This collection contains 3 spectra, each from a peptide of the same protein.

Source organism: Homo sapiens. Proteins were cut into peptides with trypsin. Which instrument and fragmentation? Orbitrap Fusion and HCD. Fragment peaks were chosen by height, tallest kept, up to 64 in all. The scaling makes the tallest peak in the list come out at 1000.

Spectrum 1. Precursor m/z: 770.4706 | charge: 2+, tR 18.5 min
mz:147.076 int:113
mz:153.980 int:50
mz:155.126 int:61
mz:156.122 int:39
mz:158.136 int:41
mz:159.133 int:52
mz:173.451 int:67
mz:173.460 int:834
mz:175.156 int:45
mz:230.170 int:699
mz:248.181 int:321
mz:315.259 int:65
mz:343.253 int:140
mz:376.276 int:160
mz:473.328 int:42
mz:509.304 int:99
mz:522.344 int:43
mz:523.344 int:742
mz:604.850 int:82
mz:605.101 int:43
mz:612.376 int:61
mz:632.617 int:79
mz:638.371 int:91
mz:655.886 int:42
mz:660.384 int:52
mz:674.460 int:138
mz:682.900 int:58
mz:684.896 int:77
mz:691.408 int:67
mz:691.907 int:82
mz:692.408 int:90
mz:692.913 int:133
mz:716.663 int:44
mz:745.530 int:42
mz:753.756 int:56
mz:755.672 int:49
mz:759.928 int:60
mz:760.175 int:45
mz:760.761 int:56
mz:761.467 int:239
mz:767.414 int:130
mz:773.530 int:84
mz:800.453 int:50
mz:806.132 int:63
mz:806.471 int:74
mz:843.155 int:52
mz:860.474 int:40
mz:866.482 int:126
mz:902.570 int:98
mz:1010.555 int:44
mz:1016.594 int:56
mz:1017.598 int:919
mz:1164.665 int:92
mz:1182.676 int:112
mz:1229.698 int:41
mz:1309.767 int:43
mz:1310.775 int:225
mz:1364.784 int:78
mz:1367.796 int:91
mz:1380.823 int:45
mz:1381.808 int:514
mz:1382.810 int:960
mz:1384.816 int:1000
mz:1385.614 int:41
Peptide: (tmt)-SK(tmt)VEDFK(tmt), 0.99
What each peak is:
| m/z | ion |
|---|---|
| 1017.598 | b5 |
| 523.344 | y2 |
| 230.170 | whole tag |
| 761.467 | p-H2O^2 |
| 376.276 | y1 |
| 674.460 | b2 |
| 767.414 | y4 |
| 866.482 | y5 |
| 509.304 | b5^2 |
| 902.570 | b4 |
| 1164.665 | b6 |
| 638.371 | y3 |
| 773.530 | b3 |
| 612.376 | y6^2 |
| 745.530 | a3 |

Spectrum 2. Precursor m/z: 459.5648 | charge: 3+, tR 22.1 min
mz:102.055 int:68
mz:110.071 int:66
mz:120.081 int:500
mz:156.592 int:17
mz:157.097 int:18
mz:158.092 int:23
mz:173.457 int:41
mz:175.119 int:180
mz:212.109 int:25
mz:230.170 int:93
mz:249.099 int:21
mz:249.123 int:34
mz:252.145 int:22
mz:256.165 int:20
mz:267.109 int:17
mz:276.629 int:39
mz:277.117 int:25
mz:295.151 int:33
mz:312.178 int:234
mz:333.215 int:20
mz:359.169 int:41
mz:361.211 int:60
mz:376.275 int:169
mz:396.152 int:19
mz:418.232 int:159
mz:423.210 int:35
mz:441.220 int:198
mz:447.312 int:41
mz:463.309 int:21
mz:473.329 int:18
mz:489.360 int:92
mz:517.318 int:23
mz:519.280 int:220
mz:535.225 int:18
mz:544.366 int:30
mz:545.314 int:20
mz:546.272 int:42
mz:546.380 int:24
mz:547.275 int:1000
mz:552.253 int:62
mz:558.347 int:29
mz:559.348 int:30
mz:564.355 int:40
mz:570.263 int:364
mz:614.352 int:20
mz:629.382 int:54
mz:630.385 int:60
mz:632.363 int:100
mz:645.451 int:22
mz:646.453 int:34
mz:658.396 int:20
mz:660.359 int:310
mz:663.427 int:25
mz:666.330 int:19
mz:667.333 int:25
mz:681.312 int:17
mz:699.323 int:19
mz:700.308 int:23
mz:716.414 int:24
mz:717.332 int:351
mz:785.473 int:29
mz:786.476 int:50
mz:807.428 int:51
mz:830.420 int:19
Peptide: (tmt)-MGEIFEEHR, 0.99
What each peak is:
| m/z | ion |
|---|---|
| 547.275 | b3 |
| 120.081 | Imm-F |
| 570.263 | y4 |
| 717.332 | y5 |
| 660.359 | b4 |
| 312.178 | y2 |
| 519.280 | a3 |
| 441.220 | y3 |
| 175.119 | y1 |
| 418.232 | b2 |
| 632.363 | a4 |
| 230.170 | whole tag |
| 102.055 | Imm-E |
| 110.071 | Imm-H |
| 552.253 | y4-H2O |
| 361.211 | b1 |
| 807.428 | b5 |
| 359.169 | y5^2 |
| 276.629 | y4-H2O^2 |
| 423.210 | y3-H2O |
| 249.123 | int(FE-CO) |
| 295.151 | y2-NH3 |
| 277.117 | int(FE) |
| 212.109 | y3-H2O^2 |
| 158.092 | y1-NH3 |
| 700.308 | y5-NH3 |
| 249.099 | int(EH-H2O) |
| 333.215 | a1 |
| 396.152 | int(EEH) |
| 830.420 | y6 |
| 699.323 | y5-H2O |
| 267.109 | int(EH) |
| 156.592 | y2^2 |

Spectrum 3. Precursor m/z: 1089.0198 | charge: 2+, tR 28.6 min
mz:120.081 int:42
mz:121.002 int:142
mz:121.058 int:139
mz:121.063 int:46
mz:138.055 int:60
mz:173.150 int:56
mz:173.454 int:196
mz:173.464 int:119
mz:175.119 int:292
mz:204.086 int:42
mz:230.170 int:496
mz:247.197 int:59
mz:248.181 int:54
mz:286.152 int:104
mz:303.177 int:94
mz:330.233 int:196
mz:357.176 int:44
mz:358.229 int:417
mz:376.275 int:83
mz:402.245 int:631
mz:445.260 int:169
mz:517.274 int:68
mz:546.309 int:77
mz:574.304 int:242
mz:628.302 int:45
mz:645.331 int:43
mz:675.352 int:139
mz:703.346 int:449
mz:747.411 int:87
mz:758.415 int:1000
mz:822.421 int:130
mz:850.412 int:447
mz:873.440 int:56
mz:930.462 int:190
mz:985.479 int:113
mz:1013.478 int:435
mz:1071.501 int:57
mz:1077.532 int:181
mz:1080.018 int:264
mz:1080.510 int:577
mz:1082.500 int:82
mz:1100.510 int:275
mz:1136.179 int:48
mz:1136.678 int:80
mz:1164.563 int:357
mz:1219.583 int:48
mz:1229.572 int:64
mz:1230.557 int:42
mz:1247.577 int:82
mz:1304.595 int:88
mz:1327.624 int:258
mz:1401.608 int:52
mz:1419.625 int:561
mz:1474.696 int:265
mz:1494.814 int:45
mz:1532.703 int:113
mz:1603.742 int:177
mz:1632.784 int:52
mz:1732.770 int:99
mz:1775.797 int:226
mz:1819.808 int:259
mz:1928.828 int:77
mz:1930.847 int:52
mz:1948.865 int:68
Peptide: (tmt)-QSEEFYSFGDLQDVQR, 0.99
What each peak is:
| m/z | ion |
|---|---|
| 758.415 | y6 |
| 402.245 | y3 |
| 1080.510 | p-NH3^2 |
| 1419.625 | b10 |
| 230.170 | whole tag |
| 703.346 | b4 |
| 850.412 | b5 |
| 1013.478 | b6 |
| 358.229 | b1 |
| 1164.563 | y10 |
| 175.119 | y1 |
| 1100.510 | b7 |
| 1474.696 | y12 |
| 1080.018 | p-H2O^2 |
| 1819.808 | y15 |
| 1327.624 | y11 |
| 574.304 | b3 |
| 1775.797 | b13 |
| 330.233 | a1 |
| 930.462 | y8 |
| 1077.532 | y9 |
| 1603.742 | y13 |
| 445.260 | b2 |
| 675.352 | a4 |
| 822.421 | a5 |
| 1532.703 | b11 |
| 985.479 | a6 |
| 286.152 | y2-NH3 |
| 1732.770 | y14 |
| 303.177 | y2 |
| 1304.595 | b9 |
| 1082.500 | b7-H2O |
| 1247.577 | b8 |
| 546.309 | a3 |
| 517.274 | y4 |
| 1229.572 | b8-H2O |
| 873.440 | y7 |
| 1401.608 | b10-H2O |
| 1219.583 | a8 |
| 628.302 | y5-NH3 |
| 357.176 | int(DLQ) |
| 645.331 | y5 |
| 1230.557 | b8-NH3 |
| 120.081 | Imm-F |

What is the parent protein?
Dynein axonemal heavy chain 7 (DNAH7, Q8WXX0).